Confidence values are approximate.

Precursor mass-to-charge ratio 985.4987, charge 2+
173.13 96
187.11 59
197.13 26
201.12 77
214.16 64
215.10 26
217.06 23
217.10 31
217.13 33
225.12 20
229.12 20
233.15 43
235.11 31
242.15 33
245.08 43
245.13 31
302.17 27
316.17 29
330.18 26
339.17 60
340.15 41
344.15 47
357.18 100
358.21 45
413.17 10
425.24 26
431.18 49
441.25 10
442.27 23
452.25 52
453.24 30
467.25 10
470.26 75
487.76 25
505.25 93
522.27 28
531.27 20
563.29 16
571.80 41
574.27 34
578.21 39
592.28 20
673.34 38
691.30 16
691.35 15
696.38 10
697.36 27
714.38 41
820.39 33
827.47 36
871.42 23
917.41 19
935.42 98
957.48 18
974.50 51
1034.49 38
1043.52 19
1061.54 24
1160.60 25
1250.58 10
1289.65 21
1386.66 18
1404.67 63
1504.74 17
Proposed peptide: QIDLPFLM(ox)SVEDVFSIT, probability 0.99
Mass error: +3.8 ppm; Intensity explained: 52%; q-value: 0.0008; Measured neutral mass: 1968.983 Da; Specificity: one end was not made by the enzyme; Order taken from the database: Q1-I2, P5-F6, F14-S15, I16-T17
Peaks accounted for:
* 214.16 = a(2)
* 225.12 = b(2)-NH3
* 233.15 = y(2)
* 242.15 = b(2)
* 302.17 = y(3)-H2O
* 339.17 = b(3)-H2O
* 340.15 = b(3)-NH3
* 344.15 = int(VED)
* 357.18 = b(3)
* 358.21 = int(LPF)
* 431.18 = int(SVED)
* 442.27 = a(4)
* 452.25 = b(4)-H2O
* 453.24 = b(4)-NH3
* 467.25 = y(4)
* 470.26 = b(4)
* 505.25 = int(PFLM(ox))
* 592.28 = int(PFLM(ox)S)
* 691.35 = int(PFLM(ox)SV)
* 696.38 = b(6)-H2O
* 697.36 = b(6)-NH3
* 714.38 = b(6)
* 827.47 = b(7)
* 957.48 = b(8)-NH3
* 974.50 = b(8)
* 1043.52 = b(9)-H2O
* 1061.54 = b(9)
* 1160.60 = b(10)
* 1289.65 = b(11)
* 1386.66 = b(12)-H2O
* 1404.67 = b(12)

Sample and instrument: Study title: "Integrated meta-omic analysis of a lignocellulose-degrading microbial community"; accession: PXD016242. Recorded for this sample: organism: SEM1b microbial consortium (Ruminiclostridium thermocellum, Coprothermobacter proteolyticus, Methanothermobacter thermautotrophicus and others); material: cells from culture; medium: spruce cellulose medium; time: 38 h. Protein cleavage by trypsin. Peptides were fragmented with HCD and the spectra were recorded on Q Exactive.